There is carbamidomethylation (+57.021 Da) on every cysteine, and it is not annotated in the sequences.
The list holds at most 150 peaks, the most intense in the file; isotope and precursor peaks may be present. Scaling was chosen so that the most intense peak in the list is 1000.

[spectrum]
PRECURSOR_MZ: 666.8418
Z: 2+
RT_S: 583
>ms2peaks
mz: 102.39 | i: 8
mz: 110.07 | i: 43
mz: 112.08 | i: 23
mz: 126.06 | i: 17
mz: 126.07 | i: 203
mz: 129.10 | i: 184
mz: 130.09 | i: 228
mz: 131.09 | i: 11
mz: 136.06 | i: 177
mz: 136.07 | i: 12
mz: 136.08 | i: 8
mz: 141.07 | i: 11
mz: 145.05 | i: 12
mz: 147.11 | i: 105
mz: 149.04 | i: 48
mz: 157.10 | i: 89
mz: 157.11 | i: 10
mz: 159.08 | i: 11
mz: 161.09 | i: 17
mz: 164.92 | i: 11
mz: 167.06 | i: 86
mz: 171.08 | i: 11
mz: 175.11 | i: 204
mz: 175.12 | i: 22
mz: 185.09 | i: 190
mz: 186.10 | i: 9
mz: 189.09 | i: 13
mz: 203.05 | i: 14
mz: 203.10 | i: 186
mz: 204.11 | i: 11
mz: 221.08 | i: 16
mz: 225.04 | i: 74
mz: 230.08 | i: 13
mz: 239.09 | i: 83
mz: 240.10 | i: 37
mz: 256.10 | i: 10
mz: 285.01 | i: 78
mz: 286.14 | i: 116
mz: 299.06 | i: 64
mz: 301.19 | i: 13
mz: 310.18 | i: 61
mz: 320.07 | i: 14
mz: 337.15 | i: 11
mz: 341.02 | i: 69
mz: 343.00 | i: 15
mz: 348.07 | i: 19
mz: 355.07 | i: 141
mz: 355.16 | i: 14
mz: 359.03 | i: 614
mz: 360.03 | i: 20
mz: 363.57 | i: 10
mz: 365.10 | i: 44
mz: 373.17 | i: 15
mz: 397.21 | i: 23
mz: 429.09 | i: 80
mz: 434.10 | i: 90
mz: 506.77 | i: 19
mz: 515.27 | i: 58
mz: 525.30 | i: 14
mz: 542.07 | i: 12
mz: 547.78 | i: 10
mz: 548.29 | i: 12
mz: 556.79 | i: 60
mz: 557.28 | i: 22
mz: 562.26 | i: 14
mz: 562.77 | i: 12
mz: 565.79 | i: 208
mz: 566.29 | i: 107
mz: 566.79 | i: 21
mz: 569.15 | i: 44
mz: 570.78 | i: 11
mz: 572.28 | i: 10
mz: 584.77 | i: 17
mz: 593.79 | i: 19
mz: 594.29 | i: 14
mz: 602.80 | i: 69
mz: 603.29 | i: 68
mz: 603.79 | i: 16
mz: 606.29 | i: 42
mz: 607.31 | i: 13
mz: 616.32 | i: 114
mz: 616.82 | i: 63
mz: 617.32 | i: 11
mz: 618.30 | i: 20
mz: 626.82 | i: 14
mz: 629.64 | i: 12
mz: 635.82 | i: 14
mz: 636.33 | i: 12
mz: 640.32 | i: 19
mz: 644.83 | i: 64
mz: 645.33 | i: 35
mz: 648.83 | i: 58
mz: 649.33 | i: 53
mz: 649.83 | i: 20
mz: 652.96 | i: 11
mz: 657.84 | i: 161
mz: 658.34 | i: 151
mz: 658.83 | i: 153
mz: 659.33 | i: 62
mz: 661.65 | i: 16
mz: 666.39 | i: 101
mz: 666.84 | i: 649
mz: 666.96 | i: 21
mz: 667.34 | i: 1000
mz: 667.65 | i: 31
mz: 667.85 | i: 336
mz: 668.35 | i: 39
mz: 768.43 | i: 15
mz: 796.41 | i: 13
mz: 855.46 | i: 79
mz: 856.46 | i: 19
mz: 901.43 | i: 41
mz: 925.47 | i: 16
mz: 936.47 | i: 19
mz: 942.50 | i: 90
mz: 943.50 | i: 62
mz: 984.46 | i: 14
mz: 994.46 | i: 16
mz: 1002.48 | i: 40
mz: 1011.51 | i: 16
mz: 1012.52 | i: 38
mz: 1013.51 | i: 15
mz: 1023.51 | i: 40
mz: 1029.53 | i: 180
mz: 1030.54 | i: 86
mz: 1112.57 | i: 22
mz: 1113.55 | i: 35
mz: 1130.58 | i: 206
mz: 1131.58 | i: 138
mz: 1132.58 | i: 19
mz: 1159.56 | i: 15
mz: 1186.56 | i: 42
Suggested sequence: TTTSSSSRKSYK
Match probability: 0.99
Next best: nothing close
Modifications: none; Chemical formula: C54H93N17O22; Calculated monoisotopic mass: 1331.6681 Da; Intensity explained: 62%; Observed mass: 1331.669 Da
Fragment ions: 129.10 y1-H2O, 130.09 y1-NH3, 131.09 y1-NH3+i, 136.08 Y immonium, 147.11 y1, 161.09 internal-TS-CO, 171.08 internal-TS-H2O, 175.11 a2, 185.09 b2-H2O, 189.09 internal-TS, 203.10 b2, 204.11 b2+i, 286.14 b3-H2O, 310.18 y2, 373.17 b4-H2O, 397.21 y3, 515.27 y9(2+), 525.30 y4, 556.79 y10-H2O(2+), 565.79 y10(2+), 566.29 y10(2+)+i, 593.79 b11(2+), 594.29 b11(2+)+i, 607.31 y11-H2O(2+), 616.32 y11(2+), 616.82 y11(2+)+i, 617.32 y11(2+)+2i, 657.84 p-H2O(2+), 658.34 p-H2O(2+)+i, 658.83 p-H2O(2+)+2i, 659.33 p-H2O(2+)+3i, 666.84 p(2+), 667.34 p(2+)+i, 667.85 p(2+)+2i, 668.35 p(2+)+3i, 768.43 y6, 855.46 y7, 856.46 y7+i, 925.47 y8-NH3, 936.47 b9, 942.50 y8, 943.50 y8+i, 1011.51 y9-H2O, 1023.51 b10, 1029.53 y9, 1030.54 y9+i, 1112.57 y10-H2O, 1113.55 y10-NH3, 1130.58 y10, 1131.58 y10+i, 1132.58 y10+2i, 1186.56 b11

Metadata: The specimen is from Homo sapiens. Recorded for this sample: run type: fraction series; strain: MHCC97H; material: cells; health: hepatocellular carcinoma; method: Q Exactive, data-dependent LC-MS/MS. Fragmentation by HCD.